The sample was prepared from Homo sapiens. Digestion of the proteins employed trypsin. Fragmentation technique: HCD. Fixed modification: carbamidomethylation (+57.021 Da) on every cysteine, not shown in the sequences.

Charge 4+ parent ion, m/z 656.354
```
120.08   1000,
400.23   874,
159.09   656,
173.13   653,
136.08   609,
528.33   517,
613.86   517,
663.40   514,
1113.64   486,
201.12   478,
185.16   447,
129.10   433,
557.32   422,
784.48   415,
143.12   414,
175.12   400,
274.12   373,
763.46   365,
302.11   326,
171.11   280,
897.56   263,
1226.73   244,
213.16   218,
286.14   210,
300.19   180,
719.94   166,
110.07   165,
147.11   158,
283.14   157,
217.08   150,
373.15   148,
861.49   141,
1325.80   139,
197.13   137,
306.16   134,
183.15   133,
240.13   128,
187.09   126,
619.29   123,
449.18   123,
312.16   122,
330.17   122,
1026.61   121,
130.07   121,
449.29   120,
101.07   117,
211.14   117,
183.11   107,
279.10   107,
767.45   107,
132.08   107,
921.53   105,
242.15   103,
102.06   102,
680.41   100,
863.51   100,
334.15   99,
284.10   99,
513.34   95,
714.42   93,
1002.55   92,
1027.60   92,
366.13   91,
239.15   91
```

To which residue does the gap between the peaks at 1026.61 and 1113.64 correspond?
For a gap of 87.03, the match is serine (S), with residue mass 87.03.

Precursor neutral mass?
Applying (m/z − 1.00728) × 4 yields 2621.387 Da.

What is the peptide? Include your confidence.
VADWFYDSISIVLSEIQKKPQR 0.99

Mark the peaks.
101.07: imm(Q); 102.06: imm(E); 120.08: imm(F); 136.08: imm(Y); 143.12: a2; 159.09: imm(W); 171.11: b2; 173.13: int. SI-CO; 175.12: y1; 183.11: int. SI-H2O; 185.16: int. IV-CO; 201.12: int. SI; 213.16: int. IV; 217.08: int. SE; 242.15: int. IQ; 274.12: int. DW-CO; 279.10: int. YD; 286.14: b3; 300.19: int. SIV; 302.11: int. DW; 306.16: int. WF-CO; 312.16: int. LSE-H2O; 330.17: int. LSE; 334.15: int. WF; 366.13: int. YDS; 373.15: int. ADW; 400.23: y3; 449.18: int. DWF; 449.29: y7++; 528.33: y4; 557.32: y9++; 613.86: y10++; 619.29: b5; 663.40: y11++; 719.94: y12++; 763.46: y13++; 767.45: y6-NH3; 784.48: y6; 897.56: y7; 1002.55: y17++; 1026.61: y8; 1113.64: y9; 1226.73: y10; 1325.80: y11